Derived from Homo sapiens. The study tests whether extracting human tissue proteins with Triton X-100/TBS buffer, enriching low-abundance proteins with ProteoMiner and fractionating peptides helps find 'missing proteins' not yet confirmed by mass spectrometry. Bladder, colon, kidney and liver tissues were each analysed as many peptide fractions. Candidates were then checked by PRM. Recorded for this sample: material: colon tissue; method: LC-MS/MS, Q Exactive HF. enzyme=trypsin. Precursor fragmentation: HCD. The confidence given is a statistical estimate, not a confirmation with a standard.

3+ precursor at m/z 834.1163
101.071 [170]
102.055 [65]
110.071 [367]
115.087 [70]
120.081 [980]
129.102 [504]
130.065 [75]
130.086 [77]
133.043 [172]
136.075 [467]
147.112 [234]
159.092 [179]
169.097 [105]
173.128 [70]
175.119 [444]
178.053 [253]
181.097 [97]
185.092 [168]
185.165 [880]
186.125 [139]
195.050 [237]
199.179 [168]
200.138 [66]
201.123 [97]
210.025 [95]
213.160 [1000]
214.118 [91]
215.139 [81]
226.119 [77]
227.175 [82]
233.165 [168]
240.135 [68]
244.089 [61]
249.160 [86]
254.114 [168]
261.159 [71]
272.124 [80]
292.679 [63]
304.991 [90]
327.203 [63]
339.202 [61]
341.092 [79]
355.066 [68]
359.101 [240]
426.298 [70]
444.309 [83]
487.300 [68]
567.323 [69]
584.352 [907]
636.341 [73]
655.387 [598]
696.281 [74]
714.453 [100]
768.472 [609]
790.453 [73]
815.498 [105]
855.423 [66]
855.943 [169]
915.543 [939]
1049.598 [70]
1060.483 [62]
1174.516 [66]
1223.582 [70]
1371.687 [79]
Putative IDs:
#1 VLVNLNHPPEEENVFLAPQLAR via the M+1 peak, 50%
#2 VLVNLNHPPEEEN[Deamidated]VFLAPQLAR, 40%
A deamidated peptide is hard to tell from a heavier isotope of the unmodified one.
Protein's organism: Homo sapiens
Precursor neutral mass: 2499.327 Da (M+1 peak)
Annotation (best match): 213.160 [b2] | 120.081 [immonium F] | 915.543 [y8] | 584.352 [y5] | 185.165 [a2] | 768.472 [y7] | 655.387 [y6] | 175.119 [y1] | 110.071 [immonium H] | 101.071 [immonium Q] | 233.165 [internal FL-CO] | 186.125 [internal VN-CO] | 169.097 [internal AP] | 214.118 [internal VN] | 1371.687 [b12] | 226.119 [internal PQ] | 696.281 [internal PPEEEN] | 790.453 [b7] | 261.159 [internal FL] | 567.323 [y5-NH3] | 487.300 [y4] | 102.055 [immonium E] | 292.679 [y5++] | 327.203 [internal LVN] | 339.202 [internal PQL]